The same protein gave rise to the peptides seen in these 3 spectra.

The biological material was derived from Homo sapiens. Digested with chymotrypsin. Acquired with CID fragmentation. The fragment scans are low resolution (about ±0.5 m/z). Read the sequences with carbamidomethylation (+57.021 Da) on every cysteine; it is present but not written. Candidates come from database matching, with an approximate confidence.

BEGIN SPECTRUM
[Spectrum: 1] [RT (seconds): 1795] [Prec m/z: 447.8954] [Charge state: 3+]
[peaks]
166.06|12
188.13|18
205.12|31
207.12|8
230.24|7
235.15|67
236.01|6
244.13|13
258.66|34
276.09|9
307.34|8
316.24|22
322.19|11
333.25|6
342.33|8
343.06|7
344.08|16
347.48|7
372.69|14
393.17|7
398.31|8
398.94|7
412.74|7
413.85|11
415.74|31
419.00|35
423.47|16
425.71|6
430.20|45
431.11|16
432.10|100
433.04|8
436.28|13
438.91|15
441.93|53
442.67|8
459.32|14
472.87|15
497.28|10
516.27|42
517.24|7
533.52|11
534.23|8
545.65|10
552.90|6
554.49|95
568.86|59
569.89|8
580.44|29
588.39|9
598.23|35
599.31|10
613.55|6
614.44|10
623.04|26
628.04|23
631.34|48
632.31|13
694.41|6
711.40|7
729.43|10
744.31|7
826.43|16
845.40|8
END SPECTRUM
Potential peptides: {"PHYVTLDGHRF": 0.99}
Explained peaks: 166.06 -> y1, 322.19 -> y2, 459.32 -> y3, 230.24 -> y3++, 516.27 -> y4, 258.66 -> y4++, 631.34 -> y5, 316.24 -> y5++, 744.31 -> y6, 372.69 -> y6++, 845.40 -> y7, 423.47 -> y7++, 472.87 -> y8++, 554.49 -> y9++, 623.04 -> y10++, 415.74 -> y10+++, 235.15 -> b2, 398.31 -> b3, 497.28 -> b4, 598.23 -> b5, 711.40 -> b6, 826.43 -> b7, 413.85 -> b7++, 307.34 -> y5-H2O++, 207.12 -> a2, 441.93 -> parent-H2O+++, 517.24 -> y4 isotope, 599.31 -> b5 isotope, 632.31 -> y5 isotope

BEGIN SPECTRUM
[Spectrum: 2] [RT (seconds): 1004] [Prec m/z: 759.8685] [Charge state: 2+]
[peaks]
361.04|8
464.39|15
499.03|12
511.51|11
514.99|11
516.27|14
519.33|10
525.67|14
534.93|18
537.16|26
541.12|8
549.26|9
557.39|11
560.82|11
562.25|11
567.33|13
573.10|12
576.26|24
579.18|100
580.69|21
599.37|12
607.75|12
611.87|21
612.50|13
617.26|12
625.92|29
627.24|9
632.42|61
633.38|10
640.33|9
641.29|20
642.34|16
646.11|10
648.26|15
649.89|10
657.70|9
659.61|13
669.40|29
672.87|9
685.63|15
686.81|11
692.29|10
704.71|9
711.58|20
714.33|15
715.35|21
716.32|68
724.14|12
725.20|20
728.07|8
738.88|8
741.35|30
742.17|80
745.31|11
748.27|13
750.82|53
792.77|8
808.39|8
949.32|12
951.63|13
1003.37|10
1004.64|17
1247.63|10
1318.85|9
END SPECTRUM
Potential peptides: {"TVANEHRGSQAVSY": 0.99}
Explained peaks: 567.33 -> y5, 1004.64 -> y9, 1247.63 -> y11, 808.39 -> b7, 549.26 -> y5-H2O, 750.82 -> parent-H2O++

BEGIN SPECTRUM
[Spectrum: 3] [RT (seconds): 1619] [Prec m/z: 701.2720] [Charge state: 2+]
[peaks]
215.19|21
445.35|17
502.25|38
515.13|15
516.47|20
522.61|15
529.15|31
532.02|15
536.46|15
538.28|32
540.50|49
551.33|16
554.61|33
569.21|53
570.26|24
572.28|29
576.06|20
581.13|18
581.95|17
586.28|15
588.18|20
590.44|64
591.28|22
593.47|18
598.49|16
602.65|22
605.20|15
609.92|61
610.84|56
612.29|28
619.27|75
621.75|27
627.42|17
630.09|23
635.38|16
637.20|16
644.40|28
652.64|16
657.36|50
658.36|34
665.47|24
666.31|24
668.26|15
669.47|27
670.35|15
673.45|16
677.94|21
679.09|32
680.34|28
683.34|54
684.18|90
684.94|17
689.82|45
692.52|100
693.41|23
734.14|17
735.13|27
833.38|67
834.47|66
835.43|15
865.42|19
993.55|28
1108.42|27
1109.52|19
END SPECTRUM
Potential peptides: {"ACREGCVCDAGF": 0.99}
Explained peaks: 569.21 -> y5, 668.26 -> y6, 734.14 -> b6, 833.38 -> b7, 993.55 -> b8, 1108.42 -> b9, 590.44 -> b10++, 692.52 -> parent-H2O++, 570.26 -> y5 isotope, 1109.52 -> b9 isotope

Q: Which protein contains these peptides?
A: IgGFc-binding protein (FCGBP, Q9Y6R7).